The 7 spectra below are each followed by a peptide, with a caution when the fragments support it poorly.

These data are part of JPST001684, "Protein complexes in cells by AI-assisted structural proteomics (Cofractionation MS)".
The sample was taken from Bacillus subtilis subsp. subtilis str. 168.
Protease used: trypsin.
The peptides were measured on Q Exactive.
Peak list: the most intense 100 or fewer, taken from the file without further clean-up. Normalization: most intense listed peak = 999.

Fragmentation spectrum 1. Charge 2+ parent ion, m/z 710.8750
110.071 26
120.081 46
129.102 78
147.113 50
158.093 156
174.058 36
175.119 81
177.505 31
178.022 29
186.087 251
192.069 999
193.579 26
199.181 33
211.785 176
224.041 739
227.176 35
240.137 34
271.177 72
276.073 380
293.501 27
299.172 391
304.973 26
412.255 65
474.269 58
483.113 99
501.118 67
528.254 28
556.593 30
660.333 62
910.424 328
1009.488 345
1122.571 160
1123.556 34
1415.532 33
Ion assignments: 158.093 -> a2+; 175.119 -> y1+; 186.087 -> b2+; 271.177 -> a3+; 299.172 -> b3+; 412.255 -> b4+; 474.269 -> y4+; 660.333 -> y6+; 910.424 -> y8+; 1009.488 -> y9+; 1122.571 -> y10+
Call: NALLVSYGEGIER
Posterior probability: 99%
Alternative assignments: none in contention
Error: -0.2 ppm
Explained intensity: 39%
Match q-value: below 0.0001
Order not shown by the fragments: N1-A2, S6-Y7, G8-E9, G10-E12

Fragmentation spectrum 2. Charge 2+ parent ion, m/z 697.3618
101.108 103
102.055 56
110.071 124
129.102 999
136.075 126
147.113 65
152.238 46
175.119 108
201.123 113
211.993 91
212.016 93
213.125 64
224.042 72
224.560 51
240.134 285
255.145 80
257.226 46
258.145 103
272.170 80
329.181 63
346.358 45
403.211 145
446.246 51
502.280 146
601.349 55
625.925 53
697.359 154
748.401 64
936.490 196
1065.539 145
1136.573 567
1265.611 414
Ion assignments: 101.108 -> a1+; 102.055 -> imm. E; 175.119 -> y1+; 240.134 -> b2-H2O+; 255.145 -> y2-NH3+; 258.145 -> b2+; 272.170 -> y2+; 329.181 -> b3+; 403.211 -> y3+; 502.280 -> y4+; 601.349 -> y5+; 697.359 -> p++; 936.490 -> y8+; 1065.539 -> y9+; 1136.573 -> y10+; 1265.611 -> y11+
Call: KEAESTFVVMPR
Posterior probability: 99%
Alternative assignments: none in contention
Error: +1.4 ppm
Explained intensity: 56%
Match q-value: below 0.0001
Order not shown by the fragments: S5-F7

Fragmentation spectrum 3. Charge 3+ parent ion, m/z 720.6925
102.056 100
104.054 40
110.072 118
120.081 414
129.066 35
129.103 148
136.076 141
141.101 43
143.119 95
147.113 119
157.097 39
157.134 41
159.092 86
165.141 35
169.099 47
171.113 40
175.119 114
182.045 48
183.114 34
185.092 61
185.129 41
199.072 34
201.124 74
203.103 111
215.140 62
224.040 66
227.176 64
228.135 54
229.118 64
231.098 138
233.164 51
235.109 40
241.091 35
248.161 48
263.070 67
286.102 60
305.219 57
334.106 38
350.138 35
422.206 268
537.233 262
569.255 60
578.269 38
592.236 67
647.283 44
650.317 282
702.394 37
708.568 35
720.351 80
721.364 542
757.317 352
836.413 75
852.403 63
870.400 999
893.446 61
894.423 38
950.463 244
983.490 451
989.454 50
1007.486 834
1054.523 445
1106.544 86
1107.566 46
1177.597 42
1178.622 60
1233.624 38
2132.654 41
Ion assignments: 102.056 -> a1+; 110.072 -> imm. H; 120.081 -> imm. F; 129.103 -> y1-H2O+; 143.119 -> internal AV-CO; 147.113 -> y1+; 157.097 -> internal VG; 157.134 -> internal LA-CO; 171.113 -> internal AV; 185.129 -> internal LA; 201.124 -> internal DI-CO; 227.176 -> internal LL; 228.135 -> internal AVG; 229.118 -> internal DI; 248.161 -> y2+; 422.206 -> y3+; 537.233 -> y4+; 592.236 -> b5-H2O+; 650.317 -> y5+; 702.394 -> y14++; 757.317 -> b6+; 836.413 -> y7+; 852.403 -> b7-H2O+; 870.400 -> b7+; 893.446 -> y8+; 950.463 -> y9+; 983.490 -> b8+; 989.454 -> y10-H2O+; 1007.486 -> y10+; 1054.523 -> b9+; 1106.544 -> y11+; 1177.597 -> y12+
Call: EHDIDFLLAVGGGSVIDC[+71.0371]TK
Posterior probability: 90%
Alternative assignments: none in contention

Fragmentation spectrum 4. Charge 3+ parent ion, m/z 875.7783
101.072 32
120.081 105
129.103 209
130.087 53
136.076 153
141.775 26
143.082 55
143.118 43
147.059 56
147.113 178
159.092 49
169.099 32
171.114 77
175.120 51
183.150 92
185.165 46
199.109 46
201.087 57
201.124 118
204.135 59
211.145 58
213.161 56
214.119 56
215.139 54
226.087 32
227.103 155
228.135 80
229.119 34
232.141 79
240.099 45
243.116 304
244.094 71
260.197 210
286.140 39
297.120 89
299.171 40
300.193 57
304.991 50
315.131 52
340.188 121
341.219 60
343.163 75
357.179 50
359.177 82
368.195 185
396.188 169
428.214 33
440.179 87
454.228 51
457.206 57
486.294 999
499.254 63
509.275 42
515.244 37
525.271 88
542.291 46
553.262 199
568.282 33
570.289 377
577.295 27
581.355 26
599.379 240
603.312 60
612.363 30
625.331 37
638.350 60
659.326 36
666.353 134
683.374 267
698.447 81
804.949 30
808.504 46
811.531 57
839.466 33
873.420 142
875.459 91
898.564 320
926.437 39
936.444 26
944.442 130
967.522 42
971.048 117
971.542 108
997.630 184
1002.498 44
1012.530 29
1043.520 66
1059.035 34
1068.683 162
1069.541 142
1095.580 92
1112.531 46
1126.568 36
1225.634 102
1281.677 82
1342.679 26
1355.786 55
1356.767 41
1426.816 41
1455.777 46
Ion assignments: 101.072 -> imm. Q; 129.103 -> y1-H2O+; 130.087 -> y1-NH3+; 136.076 -> imm. Y; 147.113 -> y1+; 159.092 -> imm. W; 201.124 -> y2-NH3+; 240.099 -> b2+; 297.120 -> b3+; 368.195 -> a4+; 396.188 -> b4+; 509.275 -> b5+; 666.353 -> y7-NH3+; 683.374 -> y7+; 839.466 -> y9+; 967.522 -> y11+; 1002.498 -> y21++; 1059.035 -> y22++; 1095.580 -> y13+; 1281.677 -> y14+
Call: (pyro)-QQGVILNMAATYAWGAGAGVVHSAAAK
Posterior probability: 90%
Alternative assignments: none in contention
Error: -1.5 ppm
Explained intensity: 22%
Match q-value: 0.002
Order not shown by the fragments: Q1-Q2, N7-A13, G15-A16, G17-A18, G19-V20, V21-A26

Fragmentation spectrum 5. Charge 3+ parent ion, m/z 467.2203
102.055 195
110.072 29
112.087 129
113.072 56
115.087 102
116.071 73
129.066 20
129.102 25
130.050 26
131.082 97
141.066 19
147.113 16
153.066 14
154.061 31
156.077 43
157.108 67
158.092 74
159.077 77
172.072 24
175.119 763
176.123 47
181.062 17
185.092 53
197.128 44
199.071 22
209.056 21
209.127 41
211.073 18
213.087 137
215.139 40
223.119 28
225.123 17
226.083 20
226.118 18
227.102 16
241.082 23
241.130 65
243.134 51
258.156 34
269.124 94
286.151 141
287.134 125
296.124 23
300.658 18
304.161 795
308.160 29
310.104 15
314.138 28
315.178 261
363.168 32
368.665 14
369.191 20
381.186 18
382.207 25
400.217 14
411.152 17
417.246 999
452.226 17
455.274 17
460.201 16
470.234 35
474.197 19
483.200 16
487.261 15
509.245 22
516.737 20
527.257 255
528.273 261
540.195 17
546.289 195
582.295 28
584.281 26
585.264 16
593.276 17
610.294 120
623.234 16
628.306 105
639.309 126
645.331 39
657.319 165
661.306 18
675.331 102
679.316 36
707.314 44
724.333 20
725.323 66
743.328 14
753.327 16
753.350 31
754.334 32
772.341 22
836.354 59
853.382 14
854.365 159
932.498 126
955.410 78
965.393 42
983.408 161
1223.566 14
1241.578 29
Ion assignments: 102.055 -> imm. E; 112.087 -> imm. R-NH3; 115.087 -> a2+; 157.108 -> y1-H2O+; 158.092 -> y1-NH3+; 175.119 -> y1+; 176.123 -> y1+ isotope; 209.127 -> y3++; 215.139 -> internal IE-CO; 225.123 -> internal IE-H2O; 243.134 -> internal IE; 286.151 -> y2-H2O+; 287.134 -> y2-NH3+; 304.161 -> y2+; 400.217 -> y3-NH3+; 417.246 -> y3+; 955.410 -> a9+; 965.393 -> b9-H2O+; 983.408 -> b9+
Call: AAYEANEYAIER
Posterior probability: 60%
Alternative assignments: none in contention

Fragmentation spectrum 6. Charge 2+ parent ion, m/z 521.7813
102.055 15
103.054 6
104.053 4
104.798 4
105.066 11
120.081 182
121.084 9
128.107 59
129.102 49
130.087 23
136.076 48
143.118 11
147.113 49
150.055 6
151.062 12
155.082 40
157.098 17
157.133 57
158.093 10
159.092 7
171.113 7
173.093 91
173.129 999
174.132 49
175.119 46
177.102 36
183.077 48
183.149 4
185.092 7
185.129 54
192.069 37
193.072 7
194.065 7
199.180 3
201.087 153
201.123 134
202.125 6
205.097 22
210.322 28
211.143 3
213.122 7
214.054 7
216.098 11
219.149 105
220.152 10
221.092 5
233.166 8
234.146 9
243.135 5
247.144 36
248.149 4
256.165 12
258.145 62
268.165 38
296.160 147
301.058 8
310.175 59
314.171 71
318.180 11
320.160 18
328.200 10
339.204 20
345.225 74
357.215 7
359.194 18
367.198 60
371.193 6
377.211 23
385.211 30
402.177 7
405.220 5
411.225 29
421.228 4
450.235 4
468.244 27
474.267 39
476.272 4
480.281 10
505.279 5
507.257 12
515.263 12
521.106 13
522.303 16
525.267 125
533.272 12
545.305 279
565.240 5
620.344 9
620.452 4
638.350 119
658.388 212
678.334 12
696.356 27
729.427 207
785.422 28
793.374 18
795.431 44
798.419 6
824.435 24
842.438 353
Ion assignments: 120.081 -> imm. F; 121.084 -> imm. F isotope; 129.102 -> y1-H2O+; 130.087 -> y1-NH3+; 136.076 -> imm. Y; 143.118 -> internal IG-CO; 147.113 -> y1+; 171.113 -> internal IG; 173.129 -> a2+; 174.132 -> a2+ isotope; 177.102 -> internal GF-CO; 201.123 -> b2+; 202.125 -> b2+ isotope; 205.097 -> internal GF; 216.098 -> internal GGT; 258.145 -> b3+; 310.175 -> y2+; 318.180 -> internal IGF; 411.225 -> y3+; 450.235 -> y4-H2O+; 468.244 -> y4+; 507.257 -> y5-H2O+; 525.267 -> y5+; 620.344 -> y6-H2O+; 638.350 -> y6+; 785.422 -> y7+; 824.435 -> y8-H2O+; 842.438 -> y8+
Call: SIGFIGGTYK
Posterior probability: 99%
Alternative assignments: none in contention
Error: -1.4 ppm
Explained intensity: 51%
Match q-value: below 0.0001
Order not shown by the fragments: S1-I2

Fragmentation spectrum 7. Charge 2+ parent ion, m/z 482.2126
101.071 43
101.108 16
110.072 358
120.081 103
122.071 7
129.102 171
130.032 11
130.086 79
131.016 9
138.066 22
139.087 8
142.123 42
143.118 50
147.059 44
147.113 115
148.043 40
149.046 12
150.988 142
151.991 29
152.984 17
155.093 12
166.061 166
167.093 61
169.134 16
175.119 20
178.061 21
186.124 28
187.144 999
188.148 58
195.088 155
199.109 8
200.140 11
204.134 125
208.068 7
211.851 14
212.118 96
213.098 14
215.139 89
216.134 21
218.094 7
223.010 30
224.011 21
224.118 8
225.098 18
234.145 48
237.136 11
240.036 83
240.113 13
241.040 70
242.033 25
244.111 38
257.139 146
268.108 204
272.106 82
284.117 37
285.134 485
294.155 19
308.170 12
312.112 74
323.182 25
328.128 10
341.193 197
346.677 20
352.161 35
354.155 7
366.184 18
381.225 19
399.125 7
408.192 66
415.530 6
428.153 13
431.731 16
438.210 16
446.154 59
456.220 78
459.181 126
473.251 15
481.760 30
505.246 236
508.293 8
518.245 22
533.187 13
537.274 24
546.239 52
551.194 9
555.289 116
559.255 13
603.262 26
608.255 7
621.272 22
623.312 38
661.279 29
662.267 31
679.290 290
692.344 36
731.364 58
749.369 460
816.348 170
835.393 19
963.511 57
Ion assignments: 101.108 -> imm. K; 110.072 -> imm. H; 120.081 -> imm. F; 129.102 -> y1-H2O+; 130.086 -> y1-NH3+; 147.113 -> y1+; 216.134 -> y2-H2O+; 234.145 -> y2+; 257.139 -> a2+; 285.134 -> b2+; 408.192 -> y3+; 446.154 -> internal C[+71.0371]PC[+71.0371]; 459.181 -> b3+; 505.246 -> y4+; 533.187 -> internal C[+71.0371]PC[+71.0371]S; 661.279 -> y5-H2O+; 662.267 -> y5-NH3+; 679.290 -> y5+; 816.348 -> y6+
Call: FHC[+71.0371]PC[+71.0371]SK
Posterior probability: 90%
Alternative assignments: none in contention